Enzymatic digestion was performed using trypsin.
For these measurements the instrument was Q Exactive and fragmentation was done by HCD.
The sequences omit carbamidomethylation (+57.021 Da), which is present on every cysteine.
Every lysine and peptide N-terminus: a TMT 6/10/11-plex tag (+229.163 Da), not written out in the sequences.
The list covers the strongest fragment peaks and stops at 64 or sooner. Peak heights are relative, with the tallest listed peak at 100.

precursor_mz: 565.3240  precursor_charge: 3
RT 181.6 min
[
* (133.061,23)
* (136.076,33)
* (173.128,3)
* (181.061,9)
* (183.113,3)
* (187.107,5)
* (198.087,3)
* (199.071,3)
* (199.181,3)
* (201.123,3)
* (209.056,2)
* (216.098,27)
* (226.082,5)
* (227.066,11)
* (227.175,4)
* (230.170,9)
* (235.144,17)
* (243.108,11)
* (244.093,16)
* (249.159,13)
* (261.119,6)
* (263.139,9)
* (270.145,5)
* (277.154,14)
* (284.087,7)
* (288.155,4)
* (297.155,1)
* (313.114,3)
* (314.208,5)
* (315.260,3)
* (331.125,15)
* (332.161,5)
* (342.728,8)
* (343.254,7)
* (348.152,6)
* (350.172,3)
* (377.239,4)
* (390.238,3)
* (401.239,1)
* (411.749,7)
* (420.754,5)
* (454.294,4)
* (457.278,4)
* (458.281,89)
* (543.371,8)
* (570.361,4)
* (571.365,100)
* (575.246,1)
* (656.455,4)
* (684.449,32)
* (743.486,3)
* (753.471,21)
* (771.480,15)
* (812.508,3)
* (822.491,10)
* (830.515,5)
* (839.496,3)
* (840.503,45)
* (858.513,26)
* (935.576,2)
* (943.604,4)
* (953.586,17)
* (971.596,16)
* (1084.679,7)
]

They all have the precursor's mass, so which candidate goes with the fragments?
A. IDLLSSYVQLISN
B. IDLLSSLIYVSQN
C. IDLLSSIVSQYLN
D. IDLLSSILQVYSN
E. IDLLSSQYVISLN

B, i.e. IDLLSSLIYVSQN.

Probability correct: 0.99
Fragment ions:
| m/z | ion |
|---|---|
| 133.06 | y1 |
| 136.08 | Imm-Y |
| 173.13 | int. LS-CO |
| 183.11 | int. LS-H2O |
| 187.11 | int. VS |
| 198.09 | int. SQ-H2O |
| 199.18 | int. LL-CO |
| 201.12 | int. LS |
| 216.10 | int. SQ |
| 227.18 | int. LL |
| 230.17 | cleaved tag |
| 235.14 | int. YV-CO |
| 243.11 | y2-H2O |
| 244.09 | y2-NH3 |
| 249.16 | int. IY-CO |
| 261.12 | y2 |
| 263.14 | int. YV |
| 270.15 | int. LSS-H2O |
| 277.15 | int. IY |
| 288.16 | int. LSS |
| 314.21 | int. LLS |
| 315.26 | a1 |
| 331.13 | y3-NH3 |
| 332.16 | int. YVS-H2O |
| 343.25 | b1 |
| 348.15 | y3 |
| 350.17 | int. YVS |
| 390.24 | int. LIY |
| 401.24 | int. LLSS |
| 458.28 | b2 |
| 543.37 | a3 |
| 571.37 | b3 |
| 656.46 | a4 |
| 684.45 | b4 |
| 743.49 | a5 |
| 753.47 | b5-H2O |
| 771.48 | b5 |
| 830.52 | a6 |
| 840.50 | b6-H2O |
| 858.51 | b6 |
| 943.60 | a7 |
| 953.59 | b7-H2O |
| 971.60 | b7 |
| 1084.68 | b8 |